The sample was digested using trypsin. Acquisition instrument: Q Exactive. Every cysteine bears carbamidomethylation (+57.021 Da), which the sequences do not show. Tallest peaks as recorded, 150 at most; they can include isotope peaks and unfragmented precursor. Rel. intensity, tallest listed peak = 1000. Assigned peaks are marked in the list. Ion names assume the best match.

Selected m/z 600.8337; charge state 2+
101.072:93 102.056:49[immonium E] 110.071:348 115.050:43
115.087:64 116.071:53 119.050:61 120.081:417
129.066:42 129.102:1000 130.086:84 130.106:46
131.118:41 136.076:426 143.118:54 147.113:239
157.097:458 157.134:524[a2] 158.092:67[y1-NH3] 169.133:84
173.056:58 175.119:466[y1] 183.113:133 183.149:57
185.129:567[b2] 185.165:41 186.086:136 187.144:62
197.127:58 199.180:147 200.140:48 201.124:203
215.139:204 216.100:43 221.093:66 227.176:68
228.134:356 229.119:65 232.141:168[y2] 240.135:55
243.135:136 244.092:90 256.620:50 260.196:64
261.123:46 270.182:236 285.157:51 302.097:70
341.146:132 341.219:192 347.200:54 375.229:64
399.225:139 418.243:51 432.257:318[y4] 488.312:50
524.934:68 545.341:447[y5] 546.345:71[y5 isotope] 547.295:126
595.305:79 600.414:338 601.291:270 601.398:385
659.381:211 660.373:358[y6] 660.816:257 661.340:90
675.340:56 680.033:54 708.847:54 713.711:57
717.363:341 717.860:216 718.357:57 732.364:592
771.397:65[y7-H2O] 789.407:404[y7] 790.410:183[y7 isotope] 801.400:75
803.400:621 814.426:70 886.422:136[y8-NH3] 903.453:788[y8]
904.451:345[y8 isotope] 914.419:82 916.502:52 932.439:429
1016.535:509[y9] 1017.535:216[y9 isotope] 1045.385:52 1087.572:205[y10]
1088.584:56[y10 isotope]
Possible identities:
* LALNEDLSIGR (confidence 99%)
Chemical formula: C51H89N15O18
Calculated monoisotopic mass: 1199.6510 Da
Bonds covered: 9 of 10
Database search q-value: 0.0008
Observed mass: 1199.653 Da
Residues the ladder does not order: S8-I9